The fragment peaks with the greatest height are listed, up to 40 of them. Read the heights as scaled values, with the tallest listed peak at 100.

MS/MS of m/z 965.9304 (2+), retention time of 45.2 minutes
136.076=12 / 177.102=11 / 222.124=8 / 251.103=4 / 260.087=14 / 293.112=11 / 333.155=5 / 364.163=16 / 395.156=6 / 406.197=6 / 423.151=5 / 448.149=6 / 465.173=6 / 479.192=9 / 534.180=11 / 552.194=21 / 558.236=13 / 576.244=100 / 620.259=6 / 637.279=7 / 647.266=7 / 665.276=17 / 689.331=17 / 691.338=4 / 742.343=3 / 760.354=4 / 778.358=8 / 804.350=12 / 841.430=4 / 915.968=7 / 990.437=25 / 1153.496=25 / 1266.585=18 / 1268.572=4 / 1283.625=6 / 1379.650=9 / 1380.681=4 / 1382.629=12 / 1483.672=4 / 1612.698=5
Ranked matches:
  SGDYEILYWDIPN(+0.98)GC(+57.02)K, probability 0.99
Mods: deamidation on N13 and carbamidomethylation on C15; Precursor error: +0.4 ppm; Matched intensity: 77%; Cleavages seen: 11 of 15; Taxon: Homo sapiens; Precursor neutral mass: 1929.846 Da
Assignments: 364.163 [y3] | 479.192 [y4] | 576.244 [y5] | 689.331 [y6] | 804.350 [y7] | 990.437 [y8] | 1153.496 [y9] | 1266.585 [y10] | 1379.650 [y11] | 260.087 [b3] | 423.151 [b4] | 552.194 [b5] | 665.276 [b6] | 778.358 [b7] | 534.180 [b5-H2O] | 647.266 [b6-H2O] | 760.354 [b7-H2O] | 395.156 [a4] | 637.279 [a6] | 293.112 [int. YE] | 406.197 [int. YEI] | 465.173 [int. YWD] | 136.076 [imm Y]

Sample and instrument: Organism: Homo sapiens. Sample details: run type: fraction series; strain: Hep3B; material: cells; health: hepatocellular carcinoma; method: Q Exactive, data-dependent LC-MS/MS; fraction: fraction 3. Fragmentation was done with HCD.